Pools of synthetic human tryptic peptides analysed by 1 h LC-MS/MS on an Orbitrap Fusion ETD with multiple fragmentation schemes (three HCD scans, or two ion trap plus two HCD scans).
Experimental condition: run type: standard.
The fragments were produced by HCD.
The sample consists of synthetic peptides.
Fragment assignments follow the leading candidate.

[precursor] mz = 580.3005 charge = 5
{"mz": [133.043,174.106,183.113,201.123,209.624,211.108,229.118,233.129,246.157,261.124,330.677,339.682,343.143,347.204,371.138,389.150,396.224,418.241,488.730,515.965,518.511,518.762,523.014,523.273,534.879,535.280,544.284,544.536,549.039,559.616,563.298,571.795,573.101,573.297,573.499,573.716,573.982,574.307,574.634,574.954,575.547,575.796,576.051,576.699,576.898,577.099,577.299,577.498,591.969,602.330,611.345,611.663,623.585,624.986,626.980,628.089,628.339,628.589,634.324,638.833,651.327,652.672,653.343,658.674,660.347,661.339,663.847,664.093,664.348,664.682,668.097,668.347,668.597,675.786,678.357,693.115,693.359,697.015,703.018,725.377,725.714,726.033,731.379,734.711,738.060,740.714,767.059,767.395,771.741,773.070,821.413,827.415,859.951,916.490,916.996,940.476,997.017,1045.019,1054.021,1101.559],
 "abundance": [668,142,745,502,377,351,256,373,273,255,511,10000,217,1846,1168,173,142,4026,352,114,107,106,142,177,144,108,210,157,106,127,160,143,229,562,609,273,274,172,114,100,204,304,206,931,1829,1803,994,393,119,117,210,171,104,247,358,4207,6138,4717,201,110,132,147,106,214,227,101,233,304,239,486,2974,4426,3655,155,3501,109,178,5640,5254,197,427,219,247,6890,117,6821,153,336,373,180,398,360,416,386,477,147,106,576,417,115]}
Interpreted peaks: 246.157 (y2 +AR) | 347.204 (y3 +T) | 174.106 (y3^2) | 418.241 (y4 +A) | 209.624 (y4^2) | 678.357 (y6 +PY) | 339.682 (y6^2) | 396.224 (y7^2 +I) | 738.060 (y19^3) | 771.741 (y20^3 +T) | 229.118 (b2 +EV) | 389.150 (b3 +C[Carbamidomethyl]) | 664.682 (b17^3) | 1054.021 (b18^2 +D) | 703.018 (b18^3) | 740.714 (b19^3 +I) | 773.070 (b20^3 +P) | 827.415 (b21^3 +Y) | 563.298 (y5-18) | 660.347 (y6-18) | 330.677 (y6-18^2) | 651.327 (y12-17^2) | 211.108 (b2-18) | 371.138 (b3-18) | 1045.019 (b18-18^2) | 1101.559 (b19-18^2) | 201.123 (a2) | 576.699 (precursor-18^5) | 576.898 (precursor-17^5) | 233.129 (internal-PY-28) | 261.124 (internal-PY) | 133.043 (imm(C(cam))) | 577.099 (precursor-17^5 isotope) | 577.299 (precursor-17^5 2nd isotope) | 577.498 (precursor-17^5 3rd isotope)
Top hit: EVC[Carbamidomethyl]PVTHRPALYRDPVTDIPYATAR, secure, 99%
Modified residues: carbamidomethylation on C3
Calculated monoisotopic mass: 2896.4654 Da
Precursor mass error: +0.2 ppm
Measured neutral mass: 2896.466 Da
Residues the ladder does not order: E1-V2, P4-V5, H7-T17, A24-R25